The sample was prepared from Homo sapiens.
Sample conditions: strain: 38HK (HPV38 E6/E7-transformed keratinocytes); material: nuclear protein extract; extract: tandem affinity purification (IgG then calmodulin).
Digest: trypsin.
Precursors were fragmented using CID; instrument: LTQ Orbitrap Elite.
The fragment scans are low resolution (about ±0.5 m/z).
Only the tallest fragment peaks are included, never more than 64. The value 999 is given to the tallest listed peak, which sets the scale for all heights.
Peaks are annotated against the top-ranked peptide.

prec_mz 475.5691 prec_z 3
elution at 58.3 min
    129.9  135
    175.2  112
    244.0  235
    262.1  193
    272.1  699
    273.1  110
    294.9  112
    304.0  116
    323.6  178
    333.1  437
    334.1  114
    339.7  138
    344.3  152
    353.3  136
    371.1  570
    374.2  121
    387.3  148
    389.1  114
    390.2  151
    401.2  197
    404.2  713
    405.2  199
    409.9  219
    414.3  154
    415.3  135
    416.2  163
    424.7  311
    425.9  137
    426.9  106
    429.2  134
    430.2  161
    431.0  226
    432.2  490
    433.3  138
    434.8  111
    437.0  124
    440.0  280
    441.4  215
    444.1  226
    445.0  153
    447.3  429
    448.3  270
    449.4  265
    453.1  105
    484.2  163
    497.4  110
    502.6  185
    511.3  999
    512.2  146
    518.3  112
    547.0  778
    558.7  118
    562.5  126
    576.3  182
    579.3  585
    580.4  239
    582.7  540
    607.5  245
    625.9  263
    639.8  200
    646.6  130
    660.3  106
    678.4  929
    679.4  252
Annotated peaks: {"y1": 175.2, "y2": 262.1, "y3": 333.1, "y4": 404.2, "y8(2+)": 323.6, "y9(2+)": 374.2, "b2": 304.0, "b5": 678.4, "b8(2+)": 447.3, "b11(2+)": 547.0, "b12(2+)": 582.7, "b5-H2O": 660.3, "b13(2+) or y13-H2O(2+)": 625.9, "b5 13C": 679.4}
Peptide candidates:
1) [Carbamidomethyl]-VFTSWTGGGAAASR | 70%
2) other | 30%